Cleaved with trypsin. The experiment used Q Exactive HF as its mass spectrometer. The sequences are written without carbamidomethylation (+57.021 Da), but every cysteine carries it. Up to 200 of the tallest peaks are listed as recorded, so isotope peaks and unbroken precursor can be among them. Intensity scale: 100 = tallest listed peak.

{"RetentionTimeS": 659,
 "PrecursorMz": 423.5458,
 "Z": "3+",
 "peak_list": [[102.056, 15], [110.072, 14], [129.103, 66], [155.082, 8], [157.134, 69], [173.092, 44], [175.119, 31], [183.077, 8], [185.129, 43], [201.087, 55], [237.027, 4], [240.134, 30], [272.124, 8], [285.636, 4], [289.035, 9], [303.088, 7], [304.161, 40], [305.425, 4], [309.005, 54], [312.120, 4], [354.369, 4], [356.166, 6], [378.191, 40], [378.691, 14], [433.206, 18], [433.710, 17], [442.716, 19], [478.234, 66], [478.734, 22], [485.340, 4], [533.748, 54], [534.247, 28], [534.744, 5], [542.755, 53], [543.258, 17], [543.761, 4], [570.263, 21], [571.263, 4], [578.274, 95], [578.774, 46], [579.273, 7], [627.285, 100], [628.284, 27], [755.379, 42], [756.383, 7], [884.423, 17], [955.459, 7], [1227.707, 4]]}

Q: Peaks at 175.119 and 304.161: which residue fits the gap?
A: Here the gap is 129.042, a match for glutamate (E) with its residue mass of 129.043.

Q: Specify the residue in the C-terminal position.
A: R, that is, arginine.

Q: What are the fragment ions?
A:
Imm-E: 102.06
Imm-H: 110.07
a2+: 157.13
internal AE-CO: 173.09
y1+: 175.12
internal AE-H2O: 183.08
b2+: 185.13
internal AE: 201.09
internal AEA: 272.12
y4++: 285.64
y2+: 304.16
y6++: 378.19
y6++ isotope: 378.69
y3+: 433.21
y7++: 442.72
y8++: 478.23
y8++ isotope: 478.73
y9-H2O++: 533.75
y9-H2O++ isotope: 534.25
y9-H2O++ 2nd isotope: 534.74
y9++: 542.76
y9++ isotope: 543.26
y9++ 2nd isotope: 543.76
y4+: 570.26
y4+ isotope: 571.26
y10++: 578.27
y10++ isotope: 578.77
y10++ 2nd isotope: 579.27
y5+: 627.29
y5+ isotope: 628.28
y6+: 755.38
y6+ isotope: 756.38
y7+: 884.42
y8+: 955.46

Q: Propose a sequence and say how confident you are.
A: IAEAEKGHEER 0.99

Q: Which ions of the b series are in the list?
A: b2.

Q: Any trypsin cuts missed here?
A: Missed cleavages: 1; C-terminal to K6.